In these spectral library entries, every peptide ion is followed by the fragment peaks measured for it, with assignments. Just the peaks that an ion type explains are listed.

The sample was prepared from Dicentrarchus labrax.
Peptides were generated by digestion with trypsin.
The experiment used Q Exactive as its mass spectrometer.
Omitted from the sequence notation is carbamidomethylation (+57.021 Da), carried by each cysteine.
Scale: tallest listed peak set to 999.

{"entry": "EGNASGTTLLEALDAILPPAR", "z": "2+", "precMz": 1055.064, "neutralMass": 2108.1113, "peaks": [[175.119, 51, "y1"], [186.087, 18, "NA internal"], [187.071, 20, "b2"], [215.139, 18, "TL internal"], [283.104, 85, "b3-H2O"], [301.114, 50, "b3"], [314.170, 18, "LEA internal"], [343.208, 48, "y3"], [354.140, 54, "b4-H2O"], [422.251, 19, "y4-H2O"], [423.233, 77, "y4-NH3"], [440.261, 999, "y4"], [441.171, 22, "b5-H2O"], [553.345, 155, "y5"], [599.244, 19, "b7-H2O"], [666.428, 58, "y6"], [737.464, 223, "y7"], [813.373, 36, "b9-H2O"], [831.383, 21, "b9"], [852.492, 109, "y8"], [926.449, 25, "b10-H2O"], [965.577, 75, "y9"], [1036.610, 170, "y10"], [1073.515, 26, "b11"], [1165.657, 221, "y11"], [1278.742, 288, "y12"], [1391.825, 133, "y13"], [1492.872, 137, "y14"], [1593.917, 46, "y15"], [1650.933, 78, "y16"], [1737.964, 63, "y17"]]}
ID confidence: high

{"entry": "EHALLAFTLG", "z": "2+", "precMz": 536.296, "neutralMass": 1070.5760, "peaks": [[84.045, 85, "immonium E-H2O"], [86.097, 999, "immonium L/I"], [102.055, 22, "a1"], [110.072, 59, "immonium H"], [120.081, 290, "immonium F"], [187.144, 81, "TL-CO internal"], [189.123, 140, "y2"], [197.128, 35, "TL-H2O internal"], [215.139, 90, "TL internal"], [249.098, 38, "b2-H2O"], [267.108, 57, "b2"], [320.135, 30, "b3-H2O"], [338.146, 102, "b3"], [433.219, 45, "b4-H2O"], [435.269, 18, "HALL internal"], [451.231, 90, "b4"], [546.302, 31, "b5-H2O"], [564.314, 127, "b5"], [617.339, 41, "b6-H2O"], [635.350, 208, "b6"], [782.418, 57, "b7"], [865.453, 36, "b8-H2O"], [883.468, 22, "b8"]]}
ID confidence: high